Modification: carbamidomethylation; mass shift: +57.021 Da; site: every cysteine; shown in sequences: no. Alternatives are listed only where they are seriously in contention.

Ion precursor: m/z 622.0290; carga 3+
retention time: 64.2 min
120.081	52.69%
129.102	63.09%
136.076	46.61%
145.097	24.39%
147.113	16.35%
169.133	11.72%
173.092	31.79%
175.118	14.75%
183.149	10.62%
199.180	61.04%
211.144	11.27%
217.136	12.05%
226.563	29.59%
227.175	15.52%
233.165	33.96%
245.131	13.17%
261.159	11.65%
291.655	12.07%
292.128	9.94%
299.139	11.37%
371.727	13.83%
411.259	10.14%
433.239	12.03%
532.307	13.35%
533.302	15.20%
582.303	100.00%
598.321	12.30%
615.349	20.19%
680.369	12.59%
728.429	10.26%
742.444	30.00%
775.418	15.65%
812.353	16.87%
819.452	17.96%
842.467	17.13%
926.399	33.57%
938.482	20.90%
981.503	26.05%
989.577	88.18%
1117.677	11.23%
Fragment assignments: {"imm. F": 120.081, "imm. Y": 136.076, "y1": 175.118, "a2": 199.180, "b2": 227.175, "internal GYA": 292.128, "y5": 533.302, "y6": 680.369, "y15^2": 819.452, "y9": 989.577, "y10": 1117.677}
Peptide candidates:
* IIGYATQKPVIFTGSIR, probability 0.90
Modified residues: none | Molecular formula: C87H142N22O23 | Monoisotopic mass: 1863.0618 Da | Explained intensity: 35% | Cleavages seen: 6 of 16 | Species: Fervidobacterium pennivorans | Measured neutral mass: 1863.065 Da | Order not shown by the fragments: G3-Q7, P9-I11, T13-I16
Probably co-isolated: KTTGLNLNVNDDPFYR (3+, m/z 622.98): y4 582.303, b6 615.349, b7 728.429, y6 812.353, b8 842.467, y7 926.399

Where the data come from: Material from Fervidobacterium pennivorans DSM 9078 was analysed. Sample conditions: strain: DSM 9078; genome: CP003260. Digestion was done with trypsin. The instrument was Orbitrap Exploris 480.